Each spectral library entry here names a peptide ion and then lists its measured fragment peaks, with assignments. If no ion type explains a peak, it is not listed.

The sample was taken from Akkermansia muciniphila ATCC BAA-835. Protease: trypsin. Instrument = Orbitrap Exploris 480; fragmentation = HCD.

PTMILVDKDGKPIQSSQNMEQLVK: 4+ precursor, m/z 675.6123
101.071: 5972 = immonium Q
104.053: 3491 = immonium M
129.102: 8767 = y1-18
130.086: 2753 = y1-17
147.113: 6153 = y1
171.113: 7369 = a2
199.108: 6182 = b2
216.098: 2902 = internal QS
233.096: 3318 = internal TM
246.181: 3753 = y2
312.136: 3182 = b3-18
330.147: 5653 = b3
346.180: 2781 = internal TMI
415.239: 2831 = a4
443.233: 7716 = b4
487.324: 2825 = y4
556.317: 6705 = b5
616.370: 5520 = y5
655.391: 2665 = b6
671.356: 2943 = parent-17^4
747.407: 6108 = y6
861.451: 10000 = y7
868.130: 3631 = y23^3
901.464: 2768 = y16^2
972.485: 2636 = y8-17
977.013: 2726 = b18^2
989.511: 3455 = y8
1072.559: 2652 = y19^2
1076.542: 3088 = y9
1163.574: 4821 = y10
Estimated confidence: confident